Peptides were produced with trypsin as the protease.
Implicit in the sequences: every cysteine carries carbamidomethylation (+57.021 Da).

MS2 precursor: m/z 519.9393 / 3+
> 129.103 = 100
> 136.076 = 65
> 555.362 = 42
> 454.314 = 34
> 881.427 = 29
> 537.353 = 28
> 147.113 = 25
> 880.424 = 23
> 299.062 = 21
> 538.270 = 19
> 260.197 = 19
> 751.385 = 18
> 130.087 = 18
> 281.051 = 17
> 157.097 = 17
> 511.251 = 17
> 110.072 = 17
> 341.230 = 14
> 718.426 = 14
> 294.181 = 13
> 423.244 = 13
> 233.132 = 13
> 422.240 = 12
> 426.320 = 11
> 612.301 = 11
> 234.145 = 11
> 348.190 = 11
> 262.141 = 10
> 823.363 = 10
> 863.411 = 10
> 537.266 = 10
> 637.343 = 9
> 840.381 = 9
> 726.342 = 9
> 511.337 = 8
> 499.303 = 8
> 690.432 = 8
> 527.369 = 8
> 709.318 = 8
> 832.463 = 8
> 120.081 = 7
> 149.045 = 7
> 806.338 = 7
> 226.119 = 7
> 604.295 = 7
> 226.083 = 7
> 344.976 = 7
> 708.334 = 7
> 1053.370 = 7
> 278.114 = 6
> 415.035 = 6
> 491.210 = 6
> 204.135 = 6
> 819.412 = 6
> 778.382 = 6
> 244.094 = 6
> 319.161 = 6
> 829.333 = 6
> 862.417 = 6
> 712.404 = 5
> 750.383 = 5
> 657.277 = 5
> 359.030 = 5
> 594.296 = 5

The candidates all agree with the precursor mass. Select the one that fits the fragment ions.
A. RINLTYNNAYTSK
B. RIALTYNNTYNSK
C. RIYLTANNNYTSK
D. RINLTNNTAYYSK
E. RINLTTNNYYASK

Option B: RIALTYNNTYNSK.

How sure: 0.99
Annotation:
129.103	y1-18
130.087	y1-17
136.076	Imm-Y
147.113	y1
234.145	y2
341.230	b3
348.190	y3
426.320	a4
454.314	b4
511.251	y4
527.369	a5
537.353	b5-18
555.362	b5
612.301	y5
690.432	a6
708.334	y6-18
709.318	y6-17
718.426	b6
726.342	y6
823.363	y7-17
832.463	b7
840.381	y7